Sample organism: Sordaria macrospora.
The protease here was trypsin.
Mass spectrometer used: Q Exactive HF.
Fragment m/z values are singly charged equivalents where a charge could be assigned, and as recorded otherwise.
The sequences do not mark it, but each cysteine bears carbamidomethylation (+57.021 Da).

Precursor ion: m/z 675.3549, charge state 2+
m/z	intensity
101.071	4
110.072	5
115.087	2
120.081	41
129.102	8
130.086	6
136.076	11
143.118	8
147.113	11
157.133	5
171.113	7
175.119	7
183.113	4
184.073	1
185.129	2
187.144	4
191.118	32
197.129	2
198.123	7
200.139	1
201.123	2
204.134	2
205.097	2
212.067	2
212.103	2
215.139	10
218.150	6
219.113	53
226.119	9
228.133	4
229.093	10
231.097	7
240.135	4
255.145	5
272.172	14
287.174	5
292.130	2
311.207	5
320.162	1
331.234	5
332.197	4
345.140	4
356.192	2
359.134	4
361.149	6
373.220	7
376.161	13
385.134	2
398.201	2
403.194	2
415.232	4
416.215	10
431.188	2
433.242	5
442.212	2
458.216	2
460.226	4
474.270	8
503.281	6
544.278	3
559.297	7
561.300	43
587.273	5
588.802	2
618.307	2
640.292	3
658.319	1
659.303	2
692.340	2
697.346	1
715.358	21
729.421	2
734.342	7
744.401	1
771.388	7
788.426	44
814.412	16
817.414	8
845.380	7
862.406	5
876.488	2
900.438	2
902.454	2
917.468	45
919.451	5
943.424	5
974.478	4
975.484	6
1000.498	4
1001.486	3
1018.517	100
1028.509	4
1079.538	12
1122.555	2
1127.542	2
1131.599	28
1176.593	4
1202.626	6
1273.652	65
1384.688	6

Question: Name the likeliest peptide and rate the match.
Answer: FAITENLSTTPR
Probability correct: 99%

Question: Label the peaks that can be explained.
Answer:
175.119,y1
272.172,y2
373.220,y3
474.270,y4
561.300,y5
788.426,y7
917.468,y8
1018.517,y9
1131.599,y10
219.113,b2
332.197,b3
433.242,b4
255.145,y2-NH3
356.192,y3-NH3
900.438,y8-NH3
1000.498,y9-H2O
1001.486,y9-NH3
415.232,b4-H2O
544.278,b5-H2O
658.319,b6-H2O
659.303,b6-NH3
191.118,a2
157.133,internal-AI-CO
183.113,internal-LS-H2O
185.129,internal-AI
187.144,internal-IT-CO
197.129,internal-IT-H2O
200.139,internal-NL-CO
201.123,internal-LS
215.139,internal-IT
228.133,internal-NL
231.097,internal-TE
345.140,internal-TEN
416.215,internal-NLST
120.081,imm(F)

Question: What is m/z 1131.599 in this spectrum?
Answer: Peak m/z 1131.599 -> y10: the last 10 residues (ITENLSTTPR), charge 1+.

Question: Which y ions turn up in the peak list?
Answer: y1, y2, y3, y4, y5, y7, y8, y9 and y10.

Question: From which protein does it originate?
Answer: Glucan 1,3-beta-glucosidase (SMACR_08936, A0A8S8ZNZ9), residues 299 to 310.

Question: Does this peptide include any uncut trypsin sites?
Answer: Missed sites: 0.